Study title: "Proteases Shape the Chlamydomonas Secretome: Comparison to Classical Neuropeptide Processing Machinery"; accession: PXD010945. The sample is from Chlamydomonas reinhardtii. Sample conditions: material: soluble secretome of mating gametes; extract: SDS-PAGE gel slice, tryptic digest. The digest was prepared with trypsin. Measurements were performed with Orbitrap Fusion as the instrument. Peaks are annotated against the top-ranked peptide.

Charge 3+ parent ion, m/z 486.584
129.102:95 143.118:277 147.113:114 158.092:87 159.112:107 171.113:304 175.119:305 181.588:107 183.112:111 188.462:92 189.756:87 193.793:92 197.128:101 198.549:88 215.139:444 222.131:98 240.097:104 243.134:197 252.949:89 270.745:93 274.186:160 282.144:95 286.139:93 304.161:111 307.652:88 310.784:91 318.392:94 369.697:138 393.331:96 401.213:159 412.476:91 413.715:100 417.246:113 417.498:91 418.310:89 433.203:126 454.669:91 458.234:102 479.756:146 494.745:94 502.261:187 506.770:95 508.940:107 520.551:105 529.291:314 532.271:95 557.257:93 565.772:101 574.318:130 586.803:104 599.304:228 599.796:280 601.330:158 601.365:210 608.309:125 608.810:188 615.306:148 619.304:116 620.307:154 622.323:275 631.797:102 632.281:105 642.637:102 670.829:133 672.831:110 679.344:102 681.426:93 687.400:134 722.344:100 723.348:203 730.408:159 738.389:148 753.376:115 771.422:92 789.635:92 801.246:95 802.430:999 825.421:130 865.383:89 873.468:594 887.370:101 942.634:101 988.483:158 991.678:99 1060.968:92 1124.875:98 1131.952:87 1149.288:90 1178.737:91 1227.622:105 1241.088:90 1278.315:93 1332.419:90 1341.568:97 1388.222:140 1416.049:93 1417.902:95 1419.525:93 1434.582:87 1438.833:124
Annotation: y1 175.12, y2 304.16, y3 401.21, y4 502.26, y5 601.33, y6 738.39, y6++ 369.70, y7 825.42, y8 988.48, y8++ 494.75, y10++ 608.31, y11++ 672.83, b2 243.13, y1-NH3 158.09, y10-H2O++ 599.30, y10-NH3++ 599.80, a2 215.14
Peptide call: LEQVYSHVTPER - 99%
Modifications: none
Calculated mass: 1456.7310 Da
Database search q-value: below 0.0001
Source protein: SET domain-containing protein (CHLRE_01g041100v5, A0A2K3E7I3)
Protein positions: 169-180
Taxon: Chlamydomonas reinhardtii
Residues the ladder does not order: Q3-V4
Probably mixed in: VADLQEAVK/2 at m/z 486.77, with y1 147.11, b2 171.11, b3 286.14, y5 574.32, y6 687.40, y7 802.43, y8 873.47